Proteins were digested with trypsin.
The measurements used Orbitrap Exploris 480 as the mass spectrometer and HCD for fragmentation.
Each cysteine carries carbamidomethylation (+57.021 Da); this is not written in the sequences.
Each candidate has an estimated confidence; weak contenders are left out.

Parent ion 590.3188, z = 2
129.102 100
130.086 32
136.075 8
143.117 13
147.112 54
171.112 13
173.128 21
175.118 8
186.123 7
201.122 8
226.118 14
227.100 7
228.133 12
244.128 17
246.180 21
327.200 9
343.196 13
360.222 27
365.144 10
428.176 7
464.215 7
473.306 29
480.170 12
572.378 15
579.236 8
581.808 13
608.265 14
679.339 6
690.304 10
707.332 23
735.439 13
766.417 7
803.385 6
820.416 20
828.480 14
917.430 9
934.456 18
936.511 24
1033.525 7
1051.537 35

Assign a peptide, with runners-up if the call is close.
1. KDSNYVLNVK (99%)

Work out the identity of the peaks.
147.11 (y1 +K) | 246.18 (y2 +V) | 360.22 (y3 +N) | 473.31 (y4 +L) | 572.38 (y5 +V) | 735.44 (y6 +Y) | 936.51 (y8 +SN) | 1051.54 (y9 +D) | 244.13 (b2 +KD) | 608.27 (b5 +SNY) | 707.33 (b6 +V) | 820.42 (b7 +L) | 934.46 (b8 +N) | 1033.53 (b9 +V) | 129.10 (y1-H2O) | 130.09 (y1-NH3) | 343.20 (y3-NH3) | 226.12 (b2-H2O) | 227.10 (b2-NH3) | 428.18 (b4-NH3) | 690.30 (b6-NH3) | 803.39 (b7-NH3) | 917.43 (b8-NH3) | 679.34 (a6) | 581.81 (parent-NH3²⁺) | 228.13 (int LN) | 327.20 (int VLN) | 365.14 (int SNY) | 464.22 (int SNYV) | 480.17 (int DSNY) | 136.08 (Imm-Y)

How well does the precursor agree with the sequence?
By calculation the m/z is 590.3220, which means an error of -5.5 ppm.

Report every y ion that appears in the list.
y1, y2, y3, y4, y5, y6, y8 and y9.

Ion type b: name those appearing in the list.
b2, b5, b6, b7, b8 and b9.